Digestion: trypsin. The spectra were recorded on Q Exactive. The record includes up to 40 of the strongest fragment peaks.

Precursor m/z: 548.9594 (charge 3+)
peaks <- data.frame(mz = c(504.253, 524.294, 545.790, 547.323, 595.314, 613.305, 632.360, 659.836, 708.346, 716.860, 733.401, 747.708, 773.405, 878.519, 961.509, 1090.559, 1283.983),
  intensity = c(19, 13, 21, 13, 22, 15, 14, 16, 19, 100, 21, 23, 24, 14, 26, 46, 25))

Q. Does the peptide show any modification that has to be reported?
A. No modifications to list.

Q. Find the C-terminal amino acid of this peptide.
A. R, that is, arginine.

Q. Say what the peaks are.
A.
504.253 y4
632.360 y5
733.401 y6
961.509 y8
1090.559 y9
595.314 y10^2+
659.836 y11^2+
716.860 y12^2+
773.405 y13^2+
708.346 y12-17^2+

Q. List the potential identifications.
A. VINEVEEVTKNNTR (confident, 99%)